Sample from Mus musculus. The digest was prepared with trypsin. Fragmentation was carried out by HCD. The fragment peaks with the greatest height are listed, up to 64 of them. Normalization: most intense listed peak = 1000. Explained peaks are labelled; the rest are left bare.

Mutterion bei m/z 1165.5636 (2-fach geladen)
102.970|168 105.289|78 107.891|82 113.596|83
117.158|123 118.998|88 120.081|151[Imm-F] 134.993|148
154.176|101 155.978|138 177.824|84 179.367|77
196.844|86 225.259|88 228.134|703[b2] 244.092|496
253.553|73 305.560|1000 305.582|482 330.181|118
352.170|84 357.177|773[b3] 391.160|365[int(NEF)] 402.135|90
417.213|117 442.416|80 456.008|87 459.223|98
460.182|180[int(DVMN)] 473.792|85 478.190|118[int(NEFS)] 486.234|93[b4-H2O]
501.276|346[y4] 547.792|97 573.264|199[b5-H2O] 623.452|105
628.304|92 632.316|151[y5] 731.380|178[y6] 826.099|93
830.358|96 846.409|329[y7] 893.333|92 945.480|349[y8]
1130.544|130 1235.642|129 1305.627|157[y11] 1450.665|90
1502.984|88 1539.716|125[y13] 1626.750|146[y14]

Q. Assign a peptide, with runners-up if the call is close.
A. INEFSISSFC[+57.0215]TVVDVMNFSK[+6.0201] [99%]

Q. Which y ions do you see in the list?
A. y4, y5, y6, y7, y8, y11, y13 and y14.